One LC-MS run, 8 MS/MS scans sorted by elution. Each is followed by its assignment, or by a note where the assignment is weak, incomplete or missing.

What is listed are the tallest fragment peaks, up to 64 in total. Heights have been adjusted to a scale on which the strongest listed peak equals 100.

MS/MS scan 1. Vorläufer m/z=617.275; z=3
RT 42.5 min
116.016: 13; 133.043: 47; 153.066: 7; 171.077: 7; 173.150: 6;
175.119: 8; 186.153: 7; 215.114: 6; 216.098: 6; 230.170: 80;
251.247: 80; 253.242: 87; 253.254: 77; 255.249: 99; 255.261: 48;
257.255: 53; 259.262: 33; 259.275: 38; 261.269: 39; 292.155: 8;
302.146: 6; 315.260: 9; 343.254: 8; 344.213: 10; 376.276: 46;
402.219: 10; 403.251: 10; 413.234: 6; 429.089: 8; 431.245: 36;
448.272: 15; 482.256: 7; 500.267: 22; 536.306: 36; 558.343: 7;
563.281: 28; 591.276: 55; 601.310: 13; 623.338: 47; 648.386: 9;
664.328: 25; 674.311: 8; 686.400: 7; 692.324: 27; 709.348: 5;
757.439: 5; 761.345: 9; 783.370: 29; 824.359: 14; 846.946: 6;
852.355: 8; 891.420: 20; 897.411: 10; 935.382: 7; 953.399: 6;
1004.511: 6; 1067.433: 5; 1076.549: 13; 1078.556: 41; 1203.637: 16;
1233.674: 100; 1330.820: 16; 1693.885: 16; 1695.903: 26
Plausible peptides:
#1 [TMT6plex]-GGSC[Carbamidomethyl]TC[Carbamidomethyl]TNC[Carbamidomethyl]SC[Carbamidomethyl]K[TMT6plex], probability 99%
Modifications: a TMT 6/10/11-plex tag on the N-terminus, carbamidomethylation on C4, carbamidomethylation on C6, carbamidomethylation on C9, carbamidomethylation on C11 and a TMT 6/10/11-plex tag on K12
Intensity explained: 34%
Fragment matches: 133.04 Imm-C(cam), 230.17 cleaved tag, 344.21 b2, 376.28 y1, 403.25 a3, 413.23 b3-H2O, 431.25 b3, 536.31 y2, 563.28 a4, 591.28 b4, 623.34 y3, 664.33 a5, 674.31 b5-H2O, 692.32 b5, 783.37 y4, 824.36 a6, 852.36 b6, 897.41 y5, 953.40 b7

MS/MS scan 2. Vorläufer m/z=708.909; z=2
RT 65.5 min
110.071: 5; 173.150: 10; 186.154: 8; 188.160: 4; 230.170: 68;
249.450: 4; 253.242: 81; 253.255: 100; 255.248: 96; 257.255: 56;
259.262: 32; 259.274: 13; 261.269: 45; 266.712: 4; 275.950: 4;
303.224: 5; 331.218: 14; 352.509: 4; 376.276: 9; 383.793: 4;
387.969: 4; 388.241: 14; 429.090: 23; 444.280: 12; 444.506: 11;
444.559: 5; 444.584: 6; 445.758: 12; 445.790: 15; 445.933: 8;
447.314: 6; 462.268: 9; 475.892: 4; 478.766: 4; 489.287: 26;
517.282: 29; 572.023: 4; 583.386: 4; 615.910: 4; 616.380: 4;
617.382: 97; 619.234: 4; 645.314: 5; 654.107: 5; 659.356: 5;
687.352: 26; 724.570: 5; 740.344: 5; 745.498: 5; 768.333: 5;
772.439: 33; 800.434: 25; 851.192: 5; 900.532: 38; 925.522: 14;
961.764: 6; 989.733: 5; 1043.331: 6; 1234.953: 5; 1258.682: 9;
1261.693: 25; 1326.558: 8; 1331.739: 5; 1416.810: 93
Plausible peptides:
#1 [TMT6plex]-TGEP[Oxidation]GLP[Oxidation]GAK[TMT6plex], probability 75%
Fragment matches: 230.17 cleaved tag, 303.22 a1, 331.22 b1, 376.28 y1, 388.24 b2, 447.31 y2, 489.29 a3, 517.28 b3, 617.38 y4, 659.36 a5, 687.35 b5, 772.44 a6, 800.43 b6, 900.53 y7, 1416.81 p

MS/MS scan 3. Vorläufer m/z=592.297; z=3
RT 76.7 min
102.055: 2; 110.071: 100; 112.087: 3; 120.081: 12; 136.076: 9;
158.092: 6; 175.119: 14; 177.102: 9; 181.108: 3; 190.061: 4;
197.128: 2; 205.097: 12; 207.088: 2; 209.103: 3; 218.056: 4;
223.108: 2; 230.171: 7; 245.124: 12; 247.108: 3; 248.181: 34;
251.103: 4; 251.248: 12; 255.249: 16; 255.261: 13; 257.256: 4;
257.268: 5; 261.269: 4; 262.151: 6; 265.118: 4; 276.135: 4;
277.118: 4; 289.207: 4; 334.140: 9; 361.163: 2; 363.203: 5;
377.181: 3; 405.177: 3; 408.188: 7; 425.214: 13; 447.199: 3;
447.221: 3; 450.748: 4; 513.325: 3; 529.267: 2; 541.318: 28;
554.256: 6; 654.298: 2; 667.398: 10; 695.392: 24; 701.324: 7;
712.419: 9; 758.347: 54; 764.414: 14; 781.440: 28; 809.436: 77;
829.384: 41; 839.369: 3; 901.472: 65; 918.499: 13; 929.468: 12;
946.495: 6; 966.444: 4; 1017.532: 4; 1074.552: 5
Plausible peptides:
#1 [TMT6plex]-Q[Ammonia-loss]LSPGNHAGFEYSR, probability 50%
#2 [TMT6plex]-QLSPGN[Ammonia-loss]HAGFEYSR, probability 20%
Localization is not certain.
Fragment matches (best match): 102.06 Imm-E, 110.07 Imm-H, 112.09 Imm-R-NH3, 120.08 Imm-F, 136.08 Imm-Y, 158.09 y1-NH3, 175.12 y1, 177.10 GF-CO internal, 181.11 HA-CO internal, 205.10 GF internal, 209.10 HA internal, 223.11 YS-CO internal, 230.17 cleaved tag, 245.12 y2-NH3, 251.10 YS internal, 262.15 y2, 276.14 AGF internal, 277.12 FE internal, 334.14 GFE internal, 405.18 AGFE internal, 408.19 y3-NH3, 425.21 y3, 513.33 a3, 529.27 b9-NH3(2+), 541.32 b3, 554.26 y4, 667.40 a5, 695.39 b5, 701.32 y5, 758.35 y6, 781.44 a6, 809.44 b6, 829.38 y7, 918.50 a7, 929.47 b7-NH3, 946.50 b7, 966.44 y8, 1017.53 b8, 1074.55 b9

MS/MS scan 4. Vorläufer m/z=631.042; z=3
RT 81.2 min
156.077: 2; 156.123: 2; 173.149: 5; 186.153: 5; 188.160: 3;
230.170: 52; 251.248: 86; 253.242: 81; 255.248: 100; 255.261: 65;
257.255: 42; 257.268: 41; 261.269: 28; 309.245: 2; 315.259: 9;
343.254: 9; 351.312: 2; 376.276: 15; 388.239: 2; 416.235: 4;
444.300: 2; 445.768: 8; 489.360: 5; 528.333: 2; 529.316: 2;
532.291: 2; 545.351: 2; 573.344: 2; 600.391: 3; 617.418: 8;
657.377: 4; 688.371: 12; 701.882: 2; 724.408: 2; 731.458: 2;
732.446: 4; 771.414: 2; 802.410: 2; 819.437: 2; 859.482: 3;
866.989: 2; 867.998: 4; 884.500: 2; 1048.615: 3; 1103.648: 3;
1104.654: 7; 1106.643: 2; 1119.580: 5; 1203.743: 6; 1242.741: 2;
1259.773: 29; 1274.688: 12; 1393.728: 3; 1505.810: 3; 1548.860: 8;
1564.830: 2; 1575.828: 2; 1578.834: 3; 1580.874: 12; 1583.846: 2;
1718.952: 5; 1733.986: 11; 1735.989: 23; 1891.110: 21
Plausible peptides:
#1 [TMT6plex]-LTEDNK[TMT6plex]DQLK[TMT6plex], probability 90%
Modifications: a TMT 6/10/11-plex tag on the N-terminus, a TMT 6/10/11-plex tag on K6 and a TMT 6/10/11-plex tag on K10
Intensity explained: 22%
Fragment matches: 230.17 cleaved tag, 315.26 a1, 343.25 b1, 376.28 y1, 444.30 b2, 489.36 y2, 545.35 y5(2+), 573.34 b3, 600.39 y3-NH3, 617.42 y3, 688.37 b4, 701.88 b8(2+), 724.41 y8(2+), 732.45 y4, 802.41 b5, 1203.74 y6, 1274.69 b7, 1548.86 y9, 1891.11 p

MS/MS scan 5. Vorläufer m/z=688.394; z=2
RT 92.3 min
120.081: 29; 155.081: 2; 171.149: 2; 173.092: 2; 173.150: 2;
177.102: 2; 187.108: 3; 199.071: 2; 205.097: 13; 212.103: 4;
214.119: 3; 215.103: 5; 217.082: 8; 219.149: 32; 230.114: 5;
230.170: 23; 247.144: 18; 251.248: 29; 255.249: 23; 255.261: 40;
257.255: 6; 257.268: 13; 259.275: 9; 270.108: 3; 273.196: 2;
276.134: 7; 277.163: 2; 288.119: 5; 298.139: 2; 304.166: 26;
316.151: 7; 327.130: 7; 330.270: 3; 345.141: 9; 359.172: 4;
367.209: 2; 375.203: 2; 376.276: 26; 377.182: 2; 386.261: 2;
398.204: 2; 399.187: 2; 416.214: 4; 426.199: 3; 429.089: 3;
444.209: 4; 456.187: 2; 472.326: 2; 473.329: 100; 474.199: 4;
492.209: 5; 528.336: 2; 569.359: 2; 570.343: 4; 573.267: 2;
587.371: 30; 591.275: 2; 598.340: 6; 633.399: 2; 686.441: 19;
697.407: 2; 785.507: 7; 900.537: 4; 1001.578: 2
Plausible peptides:
#1 VFGATDVVNPK[TMT6plex], probability 99%
Modifications: a TMT 6/10/11-plex tag on K11
Intensity explained: 68%
Fragment matches: 120.08 Imm-F, 155.08 AT-H2O internal, 173.09 AT internal, 177.10 FG-CO internal, 187.11 DV-CO internal, 199.07 TD-H2O internal, 205.10 FG internal, 212.10 NP internal, 214.12 VN internal, 215.10 DV internal, 217.08 TD internal, 219.15 a2, 230.11 GAT internal, 230.17 cleaved tag, 247.14 b2, 270.11 ATD-H2O internal, 276.13 FGA internal, 288.12 ATD internal, 298.14 TDV-H2O internal, 304.17 b3, 316.15 TDV internal, 345.14 GATD internal, 375.20 b4, 376.28 y1, 377.18 FGAT internal, 473.33 y2, 569.36 y3-H2O, 570.34 y3-NH3, 573.27 b6-H2O, 587.37 y3, 591.28 b6, 686.44 y4, 785.51 y5, 900.54 y6, 1001.58 y7

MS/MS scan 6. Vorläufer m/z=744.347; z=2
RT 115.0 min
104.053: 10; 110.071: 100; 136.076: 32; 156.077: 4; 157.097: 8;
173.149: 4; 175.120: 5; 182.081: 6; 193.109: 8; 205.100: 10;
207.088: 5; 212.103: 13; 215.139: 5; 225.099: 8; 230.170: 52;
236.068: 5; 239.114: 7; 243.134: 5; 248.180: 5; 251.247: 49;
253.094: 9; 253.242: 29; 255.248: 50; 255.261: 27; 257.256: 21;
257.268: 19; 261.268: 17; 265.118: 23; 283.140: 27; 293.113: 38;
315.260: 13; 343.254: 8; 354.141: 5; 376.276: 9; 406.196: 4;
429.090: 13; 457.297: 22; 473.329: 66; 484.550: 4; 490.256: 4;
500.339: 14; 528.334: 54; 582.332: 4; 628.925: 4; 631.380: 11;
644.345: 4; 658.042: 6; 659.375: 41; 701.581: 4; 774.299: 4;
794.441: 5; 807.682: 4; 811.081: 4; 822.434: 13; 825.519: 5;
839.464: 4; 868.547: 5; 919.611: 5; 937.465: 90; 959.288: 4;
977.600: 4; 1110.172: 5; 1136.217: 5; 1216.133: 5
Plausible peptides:
#1 [TMT6plex]-LNAMYDHTMY, probability 98%
Modifications: a TMT 6/10/11-plex tag on the N-terminus
Intensity explained: 45%
Fragment matches: 104.05 Imm-M, 110.07 Imm-H, 136.08 Imm-Y, 182.08 y1, 230.17 cleaved tag, 315.26 a1, 343.25 b1, 354.14 DHT internal, 457.30 b2, 500.34 a3, 528.33 b3, 631.38 a4, 659.38 b4, 794.44 a5, 822.43 b5, 937.47 b6

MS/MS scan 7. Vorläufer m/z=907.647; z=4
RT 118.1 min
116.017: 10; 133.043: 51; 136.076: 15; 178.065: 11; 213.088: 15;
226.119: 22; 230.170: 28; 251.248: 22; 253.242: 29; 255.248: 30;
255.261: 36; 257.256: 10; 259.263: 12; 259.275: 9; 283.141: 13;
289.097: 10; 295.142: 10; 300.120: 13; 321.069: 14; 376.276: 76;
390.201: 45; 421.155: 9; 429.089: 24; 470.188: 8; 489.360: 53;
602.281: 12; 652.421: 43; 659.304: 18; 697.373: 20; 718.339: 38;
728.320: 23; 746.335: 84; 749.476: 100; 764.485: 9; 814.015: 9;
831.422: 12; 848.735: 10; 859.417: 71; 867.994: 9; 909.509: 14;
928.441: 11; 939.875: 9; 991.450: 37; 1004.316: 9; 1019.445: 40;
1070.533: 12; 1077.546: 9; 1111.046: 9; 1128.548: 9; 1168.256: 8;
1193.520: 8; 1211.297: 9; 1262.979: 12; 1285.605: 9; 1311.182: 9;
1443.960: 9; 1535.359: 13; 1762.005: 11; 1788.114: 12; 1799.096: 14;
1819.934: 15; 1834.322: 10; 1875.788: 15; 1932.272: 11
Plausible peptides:
#1 [TMT6plex]-C[Carbamidomethyl]PDGSLC[Carbamidomethyl]PDSSTC[Carbamidomethyl]C[Carbamidomethyl]QTPQGYGC[Carbamidomethyl]C[Carbamidomethyl]PYLK[TMT6plex] at M+1, probability 90%
Modifications: a TMT 6/10/11-plex tag on the N-terminus, carbamidomethylation on C1, carbamidomethylation on C7, carbamidomethylation on C13, carbamidomethylation on C14, carbamidomethylation on C22, carbamidomethylation on C23 and a TMT 6/10/11-plex tag on K27
Intensity explained: 63%
Fragment matches: 133.04 Imm-C(cam), 136.08 Imm-Y, 213.09 PD internal, 226.12 PQ internal, 230.17 cleaved tag, 283.14 PQG internal, 289.10 C[Carbamidomethyl]Q internal, 300.12 PDS internal, 321.07 C[Carbamidomethyl]C[Carbamidomethyl] internal, 376.28 y1, 390.20 b1, 421.16 C[Carbamidomethyl]PY internal, 489.36 y2, 602.28 b3, 652.42 y3, 659.30 b4, 718.34 a5, 728.32 b5-H2O, 746.34 b5, 749.48 y4, 831.42 a6, 859.42 b6, 909.51 y5, 991.45 a7, 1019.45 b7

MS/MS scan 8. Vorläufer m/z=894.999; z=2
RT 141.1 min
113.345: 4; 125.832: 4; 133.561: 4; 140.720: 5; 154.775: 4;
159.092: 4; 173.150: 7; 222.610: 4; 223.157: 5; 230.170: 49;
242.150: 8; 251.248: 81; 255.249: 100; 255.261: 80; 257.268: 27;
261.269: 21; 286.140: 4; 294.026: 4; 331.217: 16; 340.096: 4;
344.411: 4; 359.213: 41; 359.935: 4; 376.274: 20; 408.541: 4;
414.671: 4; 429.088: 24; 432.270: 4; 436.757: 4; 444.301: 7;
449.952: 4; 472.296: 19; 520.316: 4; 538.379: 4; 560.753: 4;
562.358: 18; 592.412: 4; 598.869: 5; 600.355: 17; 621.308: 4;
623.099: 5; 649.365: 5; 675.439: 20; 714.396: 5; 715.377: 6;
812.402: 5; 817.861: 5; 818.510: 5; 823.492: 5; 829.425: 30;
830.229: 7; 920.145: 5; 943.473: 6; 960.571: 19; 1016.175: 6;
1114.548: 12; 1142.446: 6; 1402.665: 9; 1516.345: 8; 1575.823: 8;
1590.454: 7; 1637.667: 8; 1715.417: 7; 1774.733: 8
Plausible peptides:
#1 [TMT6plex]-ELQNN[Deamidated]GIDLWK[TMT6plex], probability 95%
Modifications: a TMT 6/10/11-plex tag on the N-terminus, deamidation on N5 and a TMT 6/10/11-plex tag on K11
Intensity explained: 34%
Fragment matches: 159.09 Imm-W, 230.17 cleaved tag, 286.14 N[Deamidated]GI internal, 331.22 a1, 359.21 b1, 376.27 y1, 444.30 a2, 472.30 b2, 562.36 y2, 600.36 b3, 675.44 y3, 714.40 b4, 812.40 b5-NH3, 829.43 b5, 960.57 y6, 1114.55 b8

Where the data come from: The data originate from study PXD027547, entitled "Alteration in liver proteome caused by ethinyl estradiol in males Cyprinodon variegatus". Source organism: Cyprinodon variegatus. Conditions of this sample: run type: fraction series; material: liver; sex: male; TMT mix: 5 ethinyl estradiol 100 ng/L pools and 5 solvent control (DMSO) pools; time: 7 days exposure. Peptides were produced with trypsin as the protease. Run on LTQ Orbitrap Elite.